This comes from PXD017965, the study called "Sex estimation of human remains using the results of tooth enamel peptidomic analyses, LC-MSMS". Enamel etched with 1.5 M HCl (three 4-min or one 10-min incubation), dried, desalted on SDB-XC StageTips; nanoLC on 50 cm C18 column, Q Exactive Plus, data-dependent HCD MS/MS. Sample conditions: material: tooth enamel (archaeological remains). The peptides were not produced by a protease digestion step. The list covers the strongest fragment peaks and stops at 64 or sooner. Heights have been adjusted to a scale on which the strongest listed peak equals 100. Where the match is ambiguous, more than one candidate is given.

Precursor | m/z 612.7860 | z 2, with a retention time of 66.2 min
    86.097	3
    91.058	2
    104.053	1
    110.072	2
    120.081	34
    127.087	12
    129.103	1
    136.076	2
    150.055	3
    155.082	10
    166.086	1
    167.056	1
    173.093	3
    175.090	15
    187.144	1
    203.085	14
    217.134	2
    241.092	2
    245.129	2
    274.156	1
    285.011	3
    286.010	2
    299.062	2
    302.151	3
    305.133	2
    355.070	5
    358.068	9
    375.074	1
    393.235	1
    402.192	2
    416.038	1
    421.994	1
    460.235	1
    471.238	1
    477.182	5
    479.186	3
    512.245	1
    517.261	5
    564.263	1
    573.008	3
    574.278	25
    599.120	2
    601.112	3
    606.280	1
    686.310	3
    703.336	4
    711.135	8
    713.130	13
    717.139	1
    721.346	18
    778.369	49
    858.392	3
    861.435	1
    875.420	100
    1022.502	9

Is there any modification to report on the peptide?
Modifications to report: none.

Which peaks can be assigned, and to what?
ion	m/z
y2 +PG	173.09
y4 +MR	460.24
y5 +G	517.26
y6 +G	574.28
y7 +F	721.35
y8 +G	778.37
y9 +P	875.42
y10 +F	1022.50
b2 +AM	203.09
y2-18	155.08
y9-17	858.39
a2	175.09
internal FP-28	217.13
internal FP	245.13
internal FPG	302.15
internal GGMR	402.19
imm M	104.05
imm F	120.08

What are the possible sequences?
AMFPGFGGMRPG (high, 99%)

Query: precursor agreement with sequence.
That is an error of -0.4 ppm, since the calculated m/z is 612.7863.

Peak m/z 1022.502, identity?
m/z 1022.502 corresponds to y10, i.e. the last 10 residues (FPGFGGMRPG), charge 1+.